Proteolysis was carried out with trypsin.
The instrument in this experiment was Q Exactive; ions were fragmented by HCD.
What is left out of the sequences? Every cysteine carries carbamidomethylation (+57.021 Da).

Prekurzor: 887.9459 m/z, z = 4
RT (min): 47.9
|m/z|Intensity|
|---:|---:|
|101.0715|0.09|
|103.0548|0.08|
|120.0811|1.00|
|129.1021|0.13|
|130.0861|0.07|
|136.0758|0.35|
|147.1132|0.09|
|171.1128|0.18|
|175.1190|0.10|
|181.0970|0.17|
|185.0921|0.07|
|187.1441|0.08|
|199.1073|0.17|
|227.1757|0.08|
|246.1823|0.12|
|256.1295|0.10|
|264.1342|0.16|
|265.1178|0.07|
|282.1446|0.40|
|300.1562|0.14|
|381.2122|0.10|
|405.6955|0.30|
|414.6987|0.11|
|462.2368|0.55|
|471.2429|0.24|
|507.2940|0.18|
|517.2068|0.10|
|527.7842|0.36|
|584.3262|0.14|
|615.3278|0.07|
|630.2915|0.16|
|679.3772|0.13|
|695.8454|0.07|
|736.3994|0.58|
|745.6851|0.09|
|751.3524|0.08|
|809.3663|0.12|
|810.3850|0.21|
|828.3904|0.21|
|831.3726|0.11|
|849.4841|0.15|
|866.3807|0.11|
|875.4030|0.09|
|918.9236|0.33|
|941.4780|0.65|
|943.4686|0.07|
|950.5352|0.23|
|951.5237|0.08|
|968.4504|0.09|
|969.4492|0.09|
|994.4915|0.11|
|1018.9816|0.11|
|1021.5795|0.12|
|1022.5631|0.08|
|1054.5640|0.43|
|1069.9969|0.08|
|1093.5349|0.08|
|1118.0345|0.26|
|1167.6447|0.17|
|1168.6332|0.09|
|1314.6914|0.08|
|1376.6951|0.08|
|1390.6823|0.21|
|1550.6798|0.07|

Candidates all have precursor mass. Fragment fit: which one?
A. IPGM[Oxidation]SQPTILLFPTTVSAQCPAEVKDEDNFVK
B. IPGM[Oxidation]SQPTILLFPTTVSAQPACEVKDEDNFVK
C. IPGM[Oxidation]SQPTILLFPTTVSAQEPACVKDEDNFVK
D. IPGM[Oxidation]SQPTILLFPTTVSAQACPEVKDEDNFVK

IPGM[Oxidation]SQPTILLFPTTVSAQCPAEVKDEDNFVK, candidate A.

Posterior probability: 0.95
Assigned peaks: 101.07 -> immonium Q; 120.08 -> immonium F; 129.10 -> y1-H2O; 130.09 -> y1-NH3; 147.11 -> y1; 171.11 -> internal-PT-CO; 181.10 -> internal-PT-H2O; 199.11 -> internal-PT; 227.18 -> internal-IL; 246.18 -> y2; 282.14 -> internal-PTT-H2O; 300.16 -> internal-PTT; 507.29 -> y4; 517.21 -> internal-PGM[Oxidation]SQ; 630.29 -> b6; 695.85 -> y12 2+; 745.69 -> y20 3+; 751.35 -> y6; 810.39 -> b8-H2O; 828.39 -> b8; 831.37 -> y14-NH3 2+; 866.38 -> y7; 875.40 -> y15 2+; 918.92 -> y16 2+; 941.48 -> b9; 968.45 -> y17 2+; 994.49 -> y8; 1018.98 -> y18 2+; 1054.56 -> b10; 1093.53 -> y9; 1118.03 -> y20 2+; 1167.64 -> b11; 1314.69 -> b12; 1390.68 -> y12
Likely interfering peptide: LAVELHPTGEVTEYTATIGYEIVR [z=3] - 175.12 -> y1; 679.38 -> y5; 736.40 -> y6; 849.48 -> y7; 950.54 -> y8; 1376.70 -> b13